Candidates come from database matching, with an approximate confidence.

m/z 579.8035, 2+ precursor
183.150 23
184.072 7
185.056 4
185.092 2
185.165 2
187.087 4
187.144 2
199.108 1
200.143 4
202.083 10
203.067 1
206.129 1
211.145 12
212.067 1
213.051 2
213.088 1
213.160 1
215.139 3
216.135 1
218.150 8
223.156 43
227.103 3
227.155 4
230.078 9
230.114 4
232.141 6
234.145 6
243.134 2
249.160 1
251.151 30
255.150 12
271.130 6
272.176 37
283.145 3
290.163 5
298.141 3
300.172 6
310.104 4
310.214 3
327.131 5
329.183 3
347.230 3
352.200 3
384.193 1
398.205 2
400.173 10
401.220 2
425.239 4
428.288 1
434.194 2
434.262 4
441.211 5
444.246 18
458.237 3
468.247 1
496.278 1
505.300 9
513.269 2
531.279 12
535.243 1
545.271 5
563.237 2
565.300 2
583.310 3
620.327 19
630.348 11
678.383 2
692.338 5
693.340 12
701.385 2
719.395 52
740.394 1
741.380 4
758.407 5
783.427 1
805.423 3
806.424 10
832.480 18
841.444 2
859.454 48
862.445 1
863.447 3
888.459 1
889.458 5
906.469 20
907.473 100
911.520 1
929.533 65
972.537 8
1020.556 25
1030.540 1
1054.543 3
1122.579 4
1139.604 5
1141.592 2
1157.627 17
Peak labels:
234.145: y2 +SK
347.230: y3 +L
434.262: y4 +S
505.300: y5 +A
620.327: y6 +D
719.395: y7 +V
832.480: y8 +I
929.533: y9 +P
230.078: b2 +ND
327.131: b3 +P
216.135: y2-H2O
701.385: y7-H2O
911.520: y9-H2O
212.067: b2-H2O
213.051: b2-NH3
310.104: b3-NH3
202.083: a2
310.214: internal PIV
425.239: internal DPIV
496.278: internal PIVDA
583.310: internal PIVDAS
Match: NDPIVDASLSK, probability 99%
Mods: none
Formula: C49H83N13O19
Theoretical neutral mass: 1157.5928 Da
Precursor mass error: -0.3 ppm
Intensity explained: 27%
Protein match: EH domain-containing and endocytosis protein 1 (EDE1, P34216)
Measured neutral mass: 1157.592 Da

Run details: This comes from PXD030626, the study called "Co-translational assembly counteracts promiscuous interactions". The sample derives from Saccharomyces cerevisiae. Digestion was done with trypsin. The mass spectrometer used for acquisition was Orbitrap Fusion Lumos. Fragment peaks have been charge-reduced to 1+ wherever their charge could be determined.